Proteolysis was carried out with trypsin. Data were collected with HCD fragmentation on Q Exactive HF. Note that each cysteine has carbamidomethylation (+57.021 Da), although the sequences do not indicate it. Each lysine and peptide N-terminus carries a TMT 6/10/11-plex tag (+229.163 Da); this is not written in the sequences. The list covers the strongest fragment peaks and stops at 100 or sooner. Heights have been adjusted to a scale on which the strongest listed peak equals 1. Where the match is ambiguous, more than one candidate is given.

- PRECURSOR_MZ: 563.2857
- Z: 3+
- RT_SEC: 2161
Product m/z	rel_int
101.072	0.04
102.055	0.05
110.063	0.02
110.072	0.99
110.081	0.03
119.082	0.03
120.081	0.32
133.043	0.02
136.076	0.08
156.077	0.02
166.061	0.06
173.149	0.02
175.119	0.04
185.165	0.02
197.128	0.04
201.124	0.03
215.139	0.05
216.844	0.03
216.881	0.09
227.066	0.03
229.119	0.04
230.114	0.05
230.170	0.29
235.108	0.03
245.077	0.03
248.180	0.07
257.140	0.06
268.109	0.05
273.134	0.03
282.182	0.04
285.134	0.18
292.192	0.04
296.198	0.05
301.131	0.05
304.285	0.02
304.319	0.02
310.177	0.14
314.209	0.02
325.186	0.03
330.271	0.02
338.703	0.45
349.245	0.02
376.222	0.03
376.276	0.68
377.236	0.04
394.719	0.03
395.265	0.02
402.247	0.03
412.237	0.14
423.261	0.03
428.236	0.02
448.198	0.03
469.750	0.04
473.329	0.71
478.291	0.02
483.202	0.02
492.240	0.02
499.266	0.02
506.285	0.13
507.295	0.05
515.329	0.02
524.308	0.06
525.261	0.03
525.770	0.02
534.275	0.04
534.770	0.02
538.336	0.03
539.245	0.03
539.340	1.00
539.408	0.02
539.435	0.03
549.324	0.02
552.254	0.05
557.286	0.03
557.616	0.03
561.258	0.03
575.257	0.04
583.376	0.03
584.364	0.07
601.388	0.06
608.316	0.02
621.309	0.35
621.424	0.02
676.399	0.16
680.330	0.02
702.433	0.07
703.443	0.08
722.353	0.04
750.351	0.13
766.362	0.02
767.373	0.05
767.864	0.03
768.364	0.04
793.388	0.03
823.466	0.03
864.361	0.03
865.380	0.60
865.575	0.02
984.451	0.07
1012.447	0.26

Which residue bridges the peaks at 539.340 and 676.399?
Gap: 137.059 | Match: histidine (H) | Residue mass: 137.059

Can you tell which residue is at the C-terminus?
Lysine, i.e. K.

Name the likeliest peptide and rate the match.
1) FEDEN[+0.9840]FHYK [near certain]

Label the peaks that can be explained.
102.055 [Imm-E], 110.072 [Imm-H], 120.081 [Imm-F], 136.076 [Imm-Y], 227.066 [int ED-18], 230.170 [intact tag], 245.077 [int ED], 257.140 [int FH-28], 273.134 [int HY-28], 285.134 [int FH], 301.131 [int HY], 338.703 [y3^2], 349.245 [a1], 376.276 [y1], 377.236 [b1], 412.237 [y4^2], 448.198 [int FHY], 469.750 [y5^2], 478.291 [a2], 506.285 [b2], 534.275 [y6^2], 539.340 [y2], 557.286 [precursor-18^3], 557.616 [precursor-18^3 iso1], 575.257 [b7^2], 621.309 [b3], 676.399 [y3], 722.353 [a4], 750.351 [b4], 823.466 [y4], 865.380 [b5], 984.451 [a6], 1012.447 [b6]